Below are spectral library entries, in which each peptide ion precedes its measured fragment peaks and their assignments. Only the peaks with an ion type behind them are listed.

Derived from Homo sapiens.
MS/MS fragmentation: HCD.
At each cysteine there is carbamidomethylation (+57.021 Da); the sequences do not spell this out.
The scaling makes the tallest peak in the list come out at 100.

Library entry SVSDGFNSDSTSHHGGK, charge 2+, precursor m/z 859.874
110.072 ... 10% = imm(H)
129.103 ... 25% = y1-H2O
147.115 ... 17% = y1
159.113 ... 100% = a2
187.108 ... 25% = b2
261.157 ... 33% = y3
398.214 ... 72% = y4
535.276 ... 25% = y5
622.306 ... 26% = y6
665.795 ... 84% = y13 2+
766.817 ... 64% = y15 2+
810.389 ... 29% = y8
850.869 ... 30% = precursor-H2O 2+
925.420 ... 41% = y9
1012.446 ... 70% = y10
1126.490 ... 91% = y11
Certainty: 0.99

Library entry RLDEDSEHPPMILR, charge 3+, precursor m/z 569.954
110.072 ... 62% = imm(H)
175.119 ... 16% = y1
201.106 ... 4% = PM-CO internal
229.100 ... 8% = PM internal
235.119 ... 4% = HP internal
315.194 ... 29% = y5 2+
326.153 ... 4% = PPM internal
342.184 ... 7% = PMI internal
354.140 ... 4% = SEH internal
358.216 ... 4% = MIL internal
363.721 ... 54% = y6 2+
385.219 ... 22% = b3
401.287 ... 10% = y3
439.238 ... 7% = PPMI internal
491.716 ... 14% = b8 2+
514.263 ... 7% = b4
532.331 ... 15% = y4
552.323 ... 4% = PPMIL internal
612.263 ... 8% = b5-NH3
612.360 ... 4% = y5-NH3
629.289 ... 35% = b5
629.382 ... 86% = y5
698.309 ... 7% = b6-H2O
709.408 ... 7% = y6-NH3
716.321 ... 15% = b6
726.434 ... 100% = y6
817.370 ... 23% = a7
827.350 ... 6% = b7-H2O
828.342 ... 7% = b7-NH3
845.364 ... 60% = b7
954.428 ... 18% = a8
982.422 ... 25% = b8
Certainty: 0.99

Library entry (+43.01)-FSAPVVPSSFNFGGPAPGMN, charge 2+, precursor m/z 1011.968
191.081 ... 6% = b1
197.128 ... 17% = PV internal
260.102 ... 34% = b2-H2O
264.101 ... 7% = y2
278.113 ... 11% = b2
286.121 ... 12% = PGM internal
296.196 ... 29% = PVV internal
331.139 ... 38% = b3-H2O
349.150 ... 30% = b3
355.197 ... 5% = SAPV internal
401.147 ... 16% = y4-NH3
418.174 ... 100% = y4
446.202 ... 16% = b4
517.278 ... 4% = a5
533.231 ... 4% = PSSFN internal
545.271 ... 24% = b5
586.264 ... 10% = y6
643.285 ... 7% = y7
680.300 ... 8% = PSSFNF internal
700.306 ... 8% = y8
847.370 ... 5% = y9
915.451 ... 3% = b9
1362.578 ... 7% = y14-NH3
1478.661 ... 3% = y15
Certainty: 0.99